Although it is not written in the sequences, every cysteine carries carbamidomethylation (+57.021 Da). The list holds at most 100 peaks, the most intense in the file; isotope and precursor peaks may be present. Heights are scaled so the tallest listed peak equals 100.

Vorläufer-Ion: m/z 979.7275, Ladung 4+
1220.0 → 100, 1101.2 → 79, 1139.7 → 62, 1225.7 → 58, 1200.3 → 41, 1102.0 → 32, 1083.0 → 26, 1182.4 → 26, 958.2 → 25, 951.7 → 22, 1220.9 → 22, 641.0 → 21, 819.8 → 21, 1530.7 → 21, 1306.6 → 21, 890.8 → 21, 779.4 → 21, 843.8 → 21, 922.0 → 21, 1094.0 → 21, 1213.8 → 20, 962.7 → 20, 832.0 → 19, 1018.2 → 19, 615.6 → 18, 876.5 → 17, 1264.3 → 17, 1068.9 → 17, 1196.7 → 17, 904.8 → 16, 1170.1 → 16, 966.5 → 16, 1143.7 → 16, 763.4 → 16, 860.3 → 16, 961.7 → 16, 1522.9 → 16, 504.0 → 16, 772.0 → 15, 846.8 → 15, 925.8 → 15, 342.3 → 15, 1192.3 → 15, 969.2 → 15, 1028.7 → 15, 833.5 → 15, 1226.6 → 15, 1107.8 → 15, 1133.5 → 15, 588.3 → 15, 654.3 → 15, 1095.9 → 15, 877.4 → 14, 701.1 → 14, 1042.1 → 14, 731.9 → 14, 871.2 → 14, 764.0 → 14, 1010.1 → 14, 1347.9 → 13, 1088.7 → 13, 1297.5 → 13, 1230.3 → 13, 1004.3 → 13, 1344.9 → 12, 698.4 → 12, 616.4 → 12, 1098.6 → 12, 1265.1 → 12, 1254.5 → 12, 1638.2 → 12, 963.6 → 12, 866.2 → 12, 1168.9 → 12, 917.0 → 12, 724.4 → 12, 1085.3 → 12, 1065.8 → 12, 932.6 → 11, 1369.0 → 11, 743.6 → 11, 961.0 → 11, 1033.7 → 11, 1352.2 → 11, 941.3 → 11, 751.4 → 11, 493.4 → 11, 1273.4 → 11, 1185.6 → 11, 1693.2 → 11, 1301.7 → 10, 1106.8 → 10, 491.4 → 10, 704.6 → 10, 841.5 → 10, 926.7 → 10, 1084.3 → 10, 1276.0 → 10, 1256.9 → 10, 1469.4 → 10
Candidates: not identified

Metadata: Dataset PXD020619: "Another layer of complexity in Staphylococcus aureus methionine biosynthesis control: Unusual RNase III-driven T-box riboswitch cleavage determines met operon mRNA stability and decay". Material from Staphylococcus aureus subsp. aureus str. Newman was analysed. Recorded for this sample: strain: Newman; material: cells; medium: chemically defined medium without methionine; treatment: methionine addition after methionine deprivation; dose: 10 mM methionine; time: 60 min after methionine addition; method: Orbitrap Elite, label-free. The peptides come from proteins digested with trypsin. For these spectra the fragmentation method was CID. Fragment m/z values are accurate only to about 0.5.